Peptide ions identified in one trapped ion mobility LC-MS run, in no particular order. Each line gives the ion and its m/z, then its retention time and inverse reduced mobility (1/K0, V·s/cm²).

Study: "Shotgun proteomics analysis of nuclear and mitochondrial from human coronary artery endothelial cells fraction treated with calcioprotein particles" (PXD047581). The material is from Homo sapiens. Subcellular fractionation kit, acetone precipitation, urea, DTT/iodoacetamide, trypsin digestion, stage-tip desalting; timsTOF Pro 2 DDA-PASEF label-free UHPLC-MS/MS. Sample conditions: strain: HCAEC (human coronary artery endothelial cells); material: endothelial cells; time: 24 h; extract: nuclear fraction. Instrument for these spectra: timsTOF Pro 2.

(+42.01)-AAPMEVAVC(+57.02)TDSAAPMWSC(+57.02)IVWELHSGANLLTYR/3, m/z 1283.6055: 54.3 min, 1/K0 1.242
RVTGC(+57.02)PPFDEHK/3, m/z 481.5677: 8.9 min, 1/K0 0.776
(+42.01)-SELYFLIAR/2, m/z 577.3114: 44.2 min, 1/K0 0.907
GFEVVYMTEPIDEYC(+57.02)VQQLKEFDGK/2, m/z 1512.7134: 46.9 min, 1/K0 1.481
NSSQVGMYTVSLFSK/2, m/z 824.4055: 37.9 min, 1/K0 1.062
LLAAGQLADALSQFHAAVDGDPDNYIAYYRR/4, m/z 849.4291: 49.7 min, 1/K0 1.062
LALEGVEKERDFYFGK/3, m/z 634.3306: 30.2 min, 1/K0 0.904
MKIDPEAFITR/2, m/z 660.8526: 32.4 min, 1/K0 0.985
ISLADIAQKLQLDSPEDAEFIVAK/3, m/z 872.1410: 51.1 min, 1/K0 1.140
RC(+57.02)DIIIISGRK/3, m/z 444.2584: 13.6 min, 1/K0 0.768
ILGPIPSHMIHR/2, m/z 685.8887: 20.2 min, 1/K0 1.004
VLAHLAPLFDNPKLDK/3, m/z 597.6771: 31.5 min, 1/K0 0.905
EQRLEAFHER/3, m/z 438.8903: 9.0 min, 1/K0 0.762
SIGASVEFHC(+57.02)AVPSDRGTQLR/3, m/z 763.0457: 22.6 min, 1/K0 1.010
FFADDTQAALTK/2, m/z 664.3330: 25.1 min, 1/K0 0.971
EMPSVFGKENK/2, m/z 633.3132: 15.5 min, 1/K0 0.963
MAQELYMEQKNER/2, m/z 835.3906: 12.7 min, 1/K0 1.085
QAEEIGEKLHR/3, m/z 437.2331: 8.6 min, 1/K0 0.724
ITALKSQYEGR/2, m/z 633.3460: 9.8 min, 1/K0 0.980
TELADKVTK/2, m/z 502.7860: 8.4 min, 1/K0 0.859
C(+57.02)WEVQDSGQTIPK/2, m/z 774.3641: 22.0 min, 1/K0 1.030
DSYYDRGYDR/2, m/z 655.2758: 10.1 min, 1/K0 0.939
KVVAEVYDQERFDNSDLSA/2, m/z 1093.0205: 25.9 min, 1/K0 1.198
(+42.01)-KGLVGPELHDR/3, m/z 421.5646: 13.9 min, 1/K0 0.744
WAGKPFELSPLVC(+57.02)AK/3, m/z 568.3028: 35.6 min, 1/K0 0.883
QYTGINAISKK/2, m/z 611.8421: 10.7 min, 1/K0 0.966
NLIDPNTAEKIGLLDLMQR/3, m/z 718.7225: 47.9 min, 1/K0 0.977
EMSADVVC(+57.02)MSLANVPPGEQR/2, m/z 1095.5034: 37.9 min, 1/K0 1.187
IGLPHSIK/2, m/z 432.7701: 14.5 min, 1/K0 0.818
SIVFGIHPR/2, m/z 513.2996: 20.1 min, 1/K0 0.877
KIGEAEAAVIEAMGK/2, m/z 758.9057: 28.2 min, 1/K0 1.043
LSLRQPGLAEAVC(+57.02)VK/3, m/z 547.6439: 27.3 min, 1/K0 0.818
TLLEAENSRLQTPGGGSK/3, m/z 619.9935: 18.6 min, 1/K0 0.848
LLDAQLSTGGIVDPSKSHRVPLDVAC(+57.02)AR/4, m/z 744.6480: 33.6 min, 1/K0 0.981
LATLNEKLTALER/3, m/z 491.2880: 25.6 min, 1/K0 0.784
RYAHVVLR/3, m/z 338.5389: 7.9 min, 1/K0 0.731
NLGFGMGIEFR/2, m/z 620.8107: 41.5 min, 1/K0 0.929
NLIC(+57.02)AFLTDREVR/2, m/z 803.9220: 37.0 min, 1/K0 1.093
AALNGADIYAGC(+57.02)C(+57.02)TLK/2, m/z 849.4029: 26.8 min, 1/K0 1.056
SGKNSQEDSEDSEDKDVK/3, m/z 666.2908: 6.6 min, 1/K0 0.893
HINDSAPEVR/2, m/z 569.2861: 8.5 min, 1/K0 0.901
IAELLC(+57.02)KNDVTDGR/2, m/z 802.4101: 19.5 min, 1/K0 1.059
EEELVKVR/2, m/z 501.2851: 11.2 min, 1/K0 0.841
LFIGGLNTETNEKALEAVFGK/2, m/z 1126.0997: 46.5 min, 1/K0 1.363
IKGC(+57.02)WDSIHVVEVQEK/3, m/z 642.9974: 24.0 min, 1/K0 0.943
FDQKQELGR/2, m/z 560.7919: 8.5 min, 1/K0 0.904
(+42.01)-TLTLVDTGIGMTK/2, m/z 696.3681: 46.0 min, 1/K0 1.012
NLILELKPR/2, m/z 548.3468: 25.2 min, 1/K0 0.932
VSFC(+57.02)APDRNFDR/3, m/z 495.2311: 18.6 min, 1/K0 0.751
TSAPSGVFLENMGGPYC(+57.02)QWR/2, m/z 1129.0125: 42.3 min, 1/K0 1.209
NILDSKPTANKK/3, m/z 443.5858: 8.1 min, 1/K0 0.727
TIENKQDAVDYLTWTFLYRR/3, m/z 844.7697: 44.5 min, 1/K0 1.062
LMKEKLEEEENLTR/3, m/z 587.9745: 14.9 min, 1/K0 0.857
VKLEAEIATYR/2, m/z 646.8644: 20.4 min, 1/K0 0.949
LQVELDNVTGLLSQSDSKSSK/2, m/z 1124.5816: 39.7 min, 1/K0 1.357
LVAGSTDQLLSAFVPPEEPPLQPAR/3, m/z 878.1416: 50.0 min, 1/K0 0.970